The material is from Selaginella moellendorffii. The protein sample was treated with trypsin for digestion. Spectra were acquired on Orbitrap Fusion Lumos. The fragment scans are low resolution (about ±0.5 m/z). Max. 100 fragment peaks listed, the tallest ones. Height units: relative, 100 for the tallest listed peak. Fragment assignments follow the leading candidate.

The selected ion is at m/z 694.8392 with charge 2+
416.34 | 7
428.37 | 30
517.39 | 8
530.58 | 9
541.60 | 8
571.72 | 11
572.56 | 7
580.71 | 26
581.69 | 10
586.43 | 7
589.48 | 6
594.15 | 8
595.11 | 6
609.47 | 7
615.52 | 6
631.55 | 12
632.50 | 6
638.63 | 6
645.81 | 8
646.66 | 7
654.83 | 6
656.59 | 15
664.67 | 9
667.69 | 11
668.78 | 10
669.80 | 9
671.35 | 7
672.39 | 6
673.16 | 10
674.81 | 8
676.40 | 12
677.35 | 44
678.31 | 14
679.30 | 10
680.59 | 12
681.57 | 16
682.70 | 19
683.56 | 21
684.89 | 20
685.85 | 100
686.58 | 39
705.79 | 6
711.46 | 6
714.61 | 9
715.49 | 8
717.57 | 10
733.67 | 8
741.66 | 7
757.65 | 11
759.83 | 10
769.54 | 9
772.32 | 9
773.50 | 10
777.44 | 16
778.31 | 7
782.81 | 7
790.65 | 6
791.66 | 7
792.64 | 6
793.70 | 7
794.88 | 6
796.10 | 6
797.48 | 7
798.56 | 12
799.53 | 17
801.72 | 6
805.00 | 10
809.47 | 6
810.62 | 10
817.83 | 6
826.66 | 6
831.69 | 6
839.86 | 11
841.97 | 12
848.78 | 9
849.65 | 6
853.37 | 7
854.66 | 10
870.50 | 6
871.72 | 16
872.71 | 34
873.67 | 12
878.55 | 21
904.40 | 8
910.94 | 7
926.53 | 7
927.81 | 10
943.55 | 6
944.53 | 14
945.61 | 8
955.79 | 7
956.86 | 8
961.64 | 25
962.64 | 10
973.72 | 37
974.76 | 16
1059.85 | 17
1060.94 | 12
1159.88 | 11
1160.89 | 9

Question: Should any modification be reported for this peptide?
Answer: No, there is none to report.

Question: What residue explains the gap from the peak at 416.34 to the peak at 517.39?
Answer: Spacing 101.05 -> threonine (T), residue mass 101.05.

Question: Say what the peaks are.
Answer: 416.34 b3, 428.37 y4, 517.39 b4, 541.60 y5, 580.71 y10++, 638.63 y6-H2O, 656.59 y6, 685.85 p-H2O++, 757.65 y7, 854.66 y8-H2O, 872.71 y8, 873.67 y8 isotope, 943.55 b8-H2O, 944.53 b8-NH3, 945.61 b8-NH3 isotope, 955.79 y9-H2O, 961.64 b8, 962.64 b8 isotope, 973.72 y9, 974.76 y9 isotope, 1159.88 y10, 1160.89 y10 isotope

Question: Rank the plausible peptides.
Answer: DNWTDTDLPLAK
Posterior probability: 0.99

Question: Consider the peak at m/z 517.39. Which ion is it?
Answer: That peak, m/z 517.39, is b4: the first 4 residues (DNWT), charge 1+.

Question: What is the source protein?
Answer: Phosphatidylinositol-specific phospholipase C X domain-containing protein (SELMODRAFT_447350, D8SYQ2), residues 211 to 222; the same sequence is also encoded elsewhere (other genes: 1).

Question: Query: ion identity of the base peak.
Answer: It is p-H2O++ at m/z 685.85: the whole peptide after loss of water.